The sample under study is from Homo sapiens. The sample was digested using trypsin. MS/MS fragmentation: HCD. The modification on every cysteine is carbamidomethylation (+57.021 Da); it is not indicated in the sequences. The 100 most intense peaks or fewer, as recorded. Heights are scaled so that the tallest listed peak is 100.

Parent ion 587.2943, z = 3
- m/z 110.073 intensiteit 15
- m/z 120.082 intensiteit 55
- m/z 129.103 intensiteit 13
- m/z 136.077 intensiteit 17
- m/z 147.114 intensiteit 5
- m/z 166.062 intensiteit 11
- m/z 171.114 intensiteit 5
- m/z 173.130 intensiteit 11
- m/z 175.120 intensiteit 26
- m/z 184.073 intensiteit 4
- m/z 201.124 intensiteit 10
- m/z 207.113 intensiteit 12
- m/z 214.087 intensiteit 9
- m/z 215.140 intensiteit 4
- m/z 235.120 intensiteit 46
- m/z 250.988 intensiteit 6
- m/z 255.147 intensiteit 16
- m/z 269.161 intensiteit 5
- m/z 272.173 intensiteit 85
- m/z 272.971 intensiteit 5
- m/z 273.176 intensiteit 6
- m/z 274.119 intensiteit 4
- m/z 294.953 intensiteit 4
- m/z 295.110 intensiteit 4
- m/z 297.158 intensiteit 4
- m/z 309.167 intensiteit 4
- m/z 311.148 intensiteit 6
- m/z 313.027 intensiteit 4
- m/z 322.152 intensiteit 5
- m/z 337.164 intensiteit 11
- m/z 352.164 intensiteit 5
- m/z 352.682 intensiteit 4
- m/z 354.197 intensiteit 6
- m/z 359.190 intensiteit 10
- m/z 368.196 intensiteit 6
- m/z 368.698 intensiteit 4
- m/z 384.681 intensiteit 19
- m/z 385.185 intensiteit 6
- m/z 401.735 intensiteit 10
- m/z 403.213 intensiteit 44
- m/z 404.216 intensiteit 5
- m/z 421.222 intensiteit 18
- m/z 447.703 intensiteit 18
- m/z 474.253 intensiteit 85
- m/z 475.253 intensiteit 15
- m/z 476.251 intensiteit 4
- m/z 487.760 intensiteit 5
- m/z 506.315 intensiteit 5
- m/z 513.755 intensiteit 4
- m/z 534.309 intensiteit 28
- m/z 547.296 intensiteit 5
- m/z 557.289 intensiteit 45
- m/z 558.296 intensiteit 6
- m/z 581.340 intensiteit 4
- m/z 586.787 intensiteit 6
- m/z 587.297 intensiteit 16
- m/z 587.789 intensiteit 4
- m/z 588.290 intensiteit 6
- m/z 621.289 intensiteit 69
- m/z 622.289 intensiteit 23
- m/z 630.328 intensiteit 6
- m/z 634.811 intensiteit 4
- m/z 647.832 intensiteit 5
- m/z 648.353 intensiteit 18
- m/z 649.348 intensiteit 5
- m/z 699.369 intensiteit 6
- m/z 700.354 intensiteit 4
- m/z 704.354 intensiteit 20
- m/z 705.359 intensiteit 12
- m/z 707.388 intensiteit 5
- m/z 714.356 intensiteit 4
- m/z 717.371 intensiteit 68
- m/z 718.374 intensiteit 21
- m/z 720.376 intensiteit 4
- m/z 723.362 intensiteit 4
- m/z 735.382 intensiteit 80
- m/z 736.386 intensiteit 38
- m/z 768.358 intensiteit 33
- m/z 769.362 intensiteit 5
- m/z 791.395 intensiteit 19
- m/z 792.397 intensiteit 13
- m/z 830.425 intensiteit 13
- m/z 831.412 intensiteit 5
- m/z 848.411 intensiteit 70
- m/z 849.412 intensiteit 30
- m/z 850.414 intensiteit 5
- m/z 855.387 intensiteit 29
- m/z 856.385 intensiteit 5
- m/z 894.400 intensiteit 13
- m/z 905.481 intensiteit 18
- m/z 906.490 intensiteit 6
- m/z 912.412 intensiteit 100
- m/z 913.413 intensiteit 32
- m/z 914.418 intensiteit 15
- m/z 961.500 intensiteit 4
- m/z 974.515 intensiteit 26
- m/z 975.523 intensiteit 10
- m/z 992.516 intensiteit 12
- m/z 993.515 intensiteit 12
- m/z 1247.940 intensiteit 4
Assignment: PHSVIGGSLGSFM(+15.99)AMPR - 0.99
Mods: oxidation on M13
Chemical formula: C76H122N22O22S2
Monoisotopic mass: 1758.8545 Da
Precursor error: +3.7 ppm
Intensity explained: 86%
Residues the ladder does not order: P1-H2
Peak labels: 110.07: Imm-H | 120.08: Imm-F | 171.11: int(IG) | 173.13: int(SL-CO) | 175.12: y1 | 201.12: int(SL) | 235.12: b2 | 255.15: y2-NH3 | 272.17: y2 | 273.18: y2+i | 311.15: y5^2 | 322.15: b3 | 352.68: y6-CH4SO^2 | 359.19: b8-H2O^2 | 368.20: b8^2 | 368.70: b8^2+i | 384.68: y6^2 | 385.19: y6^2+i | 403.21: y3 | 404.22: y3+i | 421.22: b4 | 447.70: y8-H2O^2 | 474.25: y4 | 475.25: y4+i | 487.76: b11-H2O^2 | 506.32: a5 | 534.31: b5 | 557.29: y5-CH4SO | 558.30: y5-CH4SO+i | 587.30: prec^3 | 621.29: y5 | 622.29: y5+i | 634.81: b13-H2O^2 | 648.35: b7 | 704.35: y6-CH4SO | 705.36: y6-CH4SO+i | 707.39: a8 | 717.37: b8-H2O | 718.37: b8-H2O+i | 735.38: b8 | 736.39: b8+i | 768.36: y6 | 769.36: y6+i | 791.40: y7-CH4SO | 792.40: y7-CH4SO+i | 848.41: y8-CH4SO | 849.41: y8-CH4SO+i | 850.41: y8-CH4SO+2i | 855.39: y7 | 856.39: y7+i | 894.40: y8-H2O | 905.48: b10 | 906.49: b10+i | 912.41: y8 | 913.41: y8+i | 914.42: y8+2i | 961.50: y9-CH4SO | 974.52: b11-H2O | 975.52: b11-H2O+i | 992.52: b11 | 993.52: b11+i